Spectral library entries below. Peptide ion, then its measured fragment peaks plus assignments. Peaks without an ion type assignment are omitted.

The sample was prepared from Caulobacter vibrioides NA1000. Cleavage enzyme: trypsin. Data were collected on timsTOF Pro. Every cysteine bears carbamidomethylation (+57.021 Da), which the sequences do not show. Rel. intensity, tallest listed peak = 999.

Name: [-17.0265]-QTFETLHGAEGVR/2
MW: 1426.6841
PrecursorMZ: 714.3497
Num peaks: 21
277.115 13 int(FE)
331.208 16 y3
342.143 12 b3-H2O
360.155 19 b3
460.251 14 y4
489.199 26 b4
531.287 18 y5
572.234 59 b5-H2O
588.309 157 y6
590.245 43 b5
685.317 21 b6-H2O
705.343 33 precursor-H2O(2+)
725.368 172 y7
812.394 14 a7
838.451 49 y8
840.389 26 b7
939.499 56 y9
1050.531 11 y10-H2O
1068.542 23 y10
1215.609 20 y11
1427.691 999 precursor
Confidence in the match: confident, 99%

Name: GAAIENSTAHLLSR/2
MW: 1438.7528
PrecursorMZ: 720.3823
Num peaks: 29
200.101 49 b3
262.150 59 y2
313.187 147 b4
357.220 27 y3-H2O
375.232 64 y3
424.214 18 b5-H2O
433.739 34 y8-H2O(2+)
442.233 30 b5
488.317 176 y4
499.773 58 y9(2+)
555.286 19 y10-H2O(2+)
564.292 102 y10(2+)
607.364 22 y5-H2O
620.830 71 y11(2+)
625.374 141 y5
626.269 21 b7-NH3
643.304 40 b7
696.411 132 y6
711.370 16 precursor-H2O(2+)
711.872 103 precursor-NH3(2+)
797.371 32 b9-H2O
797.459 190 y7
884.490 210 y8
952.444 18 b10
998.536 296 y9
1127.582 238 y10
1222.640 84 y11-H2O
1240.657 175 y11
1439.761 999 precursor
Confidence in the match: confident, 99%

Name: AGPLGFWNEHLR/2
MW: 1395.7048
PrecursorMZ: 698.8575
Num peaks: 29
226.117 28 b3
268.166 17 int(GPL)
288.202 78 y2
311.207 106 a4
325.188 20 int(GPLG)
339.199 17 b4
368.228 20 a5
396.219 116 b5
425.265 63 y3
492.242 16 y7-H2O(2+)
515.297 74 a6
525.287 17 b6-H2O
529.760 150 y8(2+)
543.290 97 b6
554.305 87 y4
634.828 217 y10(2+)
650.337 16 y5-H2O
668.346 256 y5
689.848 104 precursor-H2O(2+)
836.424 24 y6-H2O
837.394 66 y6-NH3
854.423 402 y6
1001.496 203 y7
1041.481 27 y8-NH3
1058.517 209 y8
1171.590 215 y9
1268.654 493 y10
1325.672 218 y11
1396.713 999 precursor
Confidence in the match: confident, 99%